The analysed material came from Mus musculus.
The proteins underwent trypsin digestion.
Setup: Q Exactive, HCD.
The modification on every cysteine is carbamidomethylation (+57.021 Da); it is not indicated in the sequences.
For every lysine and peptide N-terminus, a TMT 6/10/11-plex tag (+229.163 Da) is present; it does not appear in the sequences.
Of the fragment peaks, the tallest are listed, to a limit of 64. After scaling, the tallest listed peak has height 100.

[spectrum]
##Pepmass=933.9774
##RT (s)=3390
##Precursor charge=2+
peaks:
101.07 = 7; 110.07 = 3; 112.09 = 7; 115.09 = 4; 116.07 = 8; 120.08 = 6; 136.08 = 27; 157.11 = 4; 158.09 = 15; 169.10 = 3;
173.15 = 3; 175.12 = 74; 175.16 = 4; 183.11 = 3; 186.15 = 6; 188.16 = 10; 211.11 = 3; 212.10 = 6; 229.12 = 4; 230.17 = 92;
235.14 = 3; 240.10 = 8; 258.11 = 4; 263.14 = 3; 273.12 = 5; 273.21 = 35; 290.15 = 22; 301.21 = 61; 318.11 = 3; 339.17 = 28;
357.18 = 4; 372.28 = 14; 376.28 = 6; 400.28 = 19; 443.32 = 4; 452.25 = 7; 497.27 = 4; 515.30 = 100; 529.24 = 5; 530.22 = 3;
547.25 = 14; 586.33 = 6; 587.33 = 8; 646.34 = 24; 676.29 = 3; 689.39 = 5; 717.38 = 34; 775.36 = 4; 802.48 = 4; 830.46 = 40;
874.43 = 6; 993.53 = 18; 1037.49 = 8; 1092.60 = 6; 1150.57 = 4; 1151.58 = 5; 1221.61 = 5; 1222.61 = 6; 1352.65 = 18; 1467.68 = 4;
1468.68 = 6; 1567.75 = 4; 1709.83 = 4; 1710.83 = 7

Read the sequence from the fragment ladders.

The precursor, m/z 933.9774 with charge state 2+, has neutral mass 1865.940 Da.

The y series is read from the C-terminus and starts from water plus a proton (19.018):
y1 175.12: +156.10 = R
y2 290.15: +115.03 = D
y4 547.25: +257.10 = a gap that could be A + W, or C(+57.02) + P, or E + Q
y5 676.29: +129.04 = E
y6 775.36: +99.07 = V
y7 874.43: +99.07 = V
y8 1037.49: +163.06 = Y
y9 1150.57: +113.08 = L/I
y10 1221.61: +71.04 = A
y11 1352.65: +131.04 = M
y12 1467.68: +115.03 = D
The gap from the last y ion to the whole peptide (MH+) is 399.27, which corresponds to a gap that could be A + V, or G + L/I, after taking off the terminal +229.16

b ladder as read from the N-terminus, with a proton (1.007) as the base:
b1 301.21: +300.20 = A with the terminal +229.16
b2 400.28: +99.07 = V
b3 515.30: +115.02 = D
b4 646.34: +131.04 = M
b5 717.38: +71.04 = A
b6 830.46: +113.08 = L/I
b7 993.53: +163.07 = Y
b8 1092.60: +99.07 = V

Partial sequence: AVDMALYVVE[gap 257.10]DR. Each L may be isoleucine.

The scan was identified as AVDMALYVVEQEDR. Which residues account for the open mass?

257.10 Da is QE, whose residues add up to 257.101.
Calculated mass 1865.940 Da; observed 1865.940 Da.

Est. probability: 0.99
Explained peaks: 101.07 immonium Q; 112.09 immonium R-17; 136.08 immonium Y; 157.11 y1-18; 158.09 y1-17; 175.12 y1; 211.11 VE-18 internal; 229.12 VE internal; 230.17 cleaved tag; 235.14 YV-28 internal; 240.10 EQ-18 internal; 258.11 EQ internal; 263.14 YV internal; 273.12 y2-17; 273.21 a1; 290.15 y2; 301.21 b1; 318.11 DMA internal; 339.17 VEQ-18 internal; 357.18 VEQ internal; 372.28 a2; 400.28 b2; 515.30 b3; 529.24 y4-18; 530.22 y4-17; 547.25 y4; 646.34 b4; 676.29 y5; 689.39 a5; 717.38 b5; 775.36 y6; 802.48 a6; 830.46 b6; 874.43 y7; 993.53 b7; 1037.49 y8; 1092.60 b8; 1150.57 y9; 1151.58 y9 13C; 1221.61 y10; 1222.61 y10 13C; 1352.65 y11; 1467.68 y12; 1468.68 y12 13C